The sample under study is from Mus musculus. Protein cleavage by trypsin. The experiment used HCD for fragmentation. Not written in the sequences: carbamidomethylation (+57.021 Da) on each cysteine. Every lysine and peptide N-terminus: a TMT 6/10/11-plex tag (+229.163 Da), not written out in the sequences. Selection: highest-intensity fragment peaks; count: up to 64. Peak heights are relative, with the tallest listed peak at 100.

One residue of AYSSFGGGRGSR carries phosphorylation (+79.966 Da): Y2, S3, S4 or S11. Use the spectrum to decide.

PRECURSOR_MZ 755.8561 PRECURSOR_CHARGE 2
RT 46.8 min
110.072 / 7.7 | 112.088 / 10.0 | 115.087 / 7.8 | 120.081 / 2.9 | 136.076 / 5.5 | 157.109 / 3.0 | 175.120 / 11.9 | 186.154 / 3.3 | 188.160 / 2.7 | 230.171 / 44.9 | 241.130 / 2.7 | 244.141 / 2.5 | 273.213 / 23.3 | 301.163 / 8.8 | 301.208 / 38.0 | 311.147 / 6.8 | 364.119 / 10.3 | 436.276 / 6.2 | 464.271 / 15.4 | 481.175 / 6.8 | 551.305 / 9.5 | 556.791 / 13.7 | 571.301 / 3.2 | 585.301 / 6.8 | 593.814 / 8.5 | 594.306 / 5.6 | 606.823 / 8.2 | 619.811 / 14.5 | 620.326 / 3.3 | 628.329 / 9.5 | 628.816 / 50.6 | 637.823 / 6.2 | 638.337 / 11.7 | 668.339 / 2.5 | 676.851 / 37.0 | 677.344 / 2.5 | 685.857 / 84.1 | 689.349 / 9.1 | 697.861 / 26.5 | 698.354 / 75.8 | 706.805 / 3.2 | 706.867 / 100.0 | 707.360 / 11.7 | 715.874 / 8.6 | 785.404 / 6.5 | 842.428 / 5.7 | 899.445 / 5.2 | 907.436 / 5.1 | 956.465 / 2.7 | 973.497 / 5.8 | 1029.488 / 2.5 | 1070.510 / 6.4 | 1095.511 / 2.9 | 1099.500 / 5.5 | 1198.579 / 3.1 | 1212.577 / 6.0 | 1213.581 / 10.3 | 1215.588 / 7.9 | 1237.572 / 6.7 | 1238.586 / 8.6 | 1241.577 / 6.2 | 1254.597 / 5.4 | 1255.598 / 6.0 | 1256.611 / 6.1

b9++ at 556.791, b10++ at 585.301 and b4 at 638.337 will fit S11 but will not fit S4. Fits S11, not S3: b3 at 551.305, b9++ at 556.791 and b4 at 638.337. On the basis of b2 at 464.271, b9++ at 556.791 and b4 at 638.337, the site that fits is S11, not Y2. Modified at S11: AYSSFGGGRGS(+79.97)R.

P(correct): 0.99
Identified fragments:
175.120  y1
301.208  b1
464.271  b2
551.305  b3
638.337  b4
785.404  b5
842.428  b6
899.445  b7
956.465  b8
556.791  b9++
585.301  b10++
157.109  y1-H2O
244.141  y2-H3PO4
301.163  y3-H3PO4
628.329  y7-H3PO4
620.326  b4-H2O
619.811  b11-H3PO4++
273.213  a1
436.276  a2
706.867  parent-H3PO4++
112.088  R-NH3 immonium
120.081  F immonium
136.076  Y immonium
230.171  tag ion